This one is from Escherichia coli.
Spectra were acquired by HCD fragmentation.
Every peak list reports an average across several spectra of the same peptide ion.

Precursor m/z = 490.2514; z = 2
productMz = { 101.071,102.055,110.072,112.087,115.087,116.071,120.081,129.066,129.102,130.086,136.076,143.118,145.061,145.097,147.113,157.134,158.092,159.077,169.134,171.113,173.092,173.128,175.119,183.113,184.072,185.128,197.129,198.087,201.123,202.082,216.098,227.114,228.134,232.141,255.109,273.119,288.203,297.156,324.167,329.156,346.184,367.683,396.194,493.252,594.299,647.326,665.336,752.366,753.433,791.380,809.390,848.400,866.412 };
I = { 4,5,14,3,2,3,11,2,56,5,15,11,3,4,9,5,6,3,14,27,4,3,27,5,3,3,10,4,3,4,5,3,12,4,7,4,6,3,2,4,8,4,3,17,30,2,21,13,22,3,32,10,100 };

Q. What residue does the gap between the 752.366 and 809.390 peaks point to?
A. Measured gap 57.024 versus residue mass 57.021: a match to glycine (G).

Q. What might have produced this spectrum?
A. IGGSATFNGR (confidence 0.99)

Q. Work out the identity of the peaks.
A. 112.087 (imm(R-17)), 120.081 (imm(F)), 143.118 (a_2), 145.061 (int(GS)), 145.097 (int(AT-28)), 158.092 (y_1-17), 159.077 (int(SA)), 171.113 (b_2), 173.092 (int(AT)), 175.119 (y_1), 184.072 (int(GGS-18)), 198.087 (int(GSA-18)), 202.082 (int(GGS)), 216.098 (int(GSA)), 228.134 (b_3), 232.141 (y_2), 273.119 (int(GGSA)), 297.156 (b_4-18), 324.167 (y_6-18^2), 329.156 (y_3-17), 346.184 (y_3), 367.683 (y_7-18^2), 396.194 (y_8-18^2), 493.252 (y_4), 594.299 (y_5), 647.326 (y_6-18), 665.336 (y_6), 752.366 (y_7), 791.380 (y_8-18), 809.390 (y_8), 848.400 (y_9-18), 866.412 (y_9)

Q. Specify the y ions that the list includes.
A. y1, y2, y3, y4, y5, y6, y7, y8 and y9.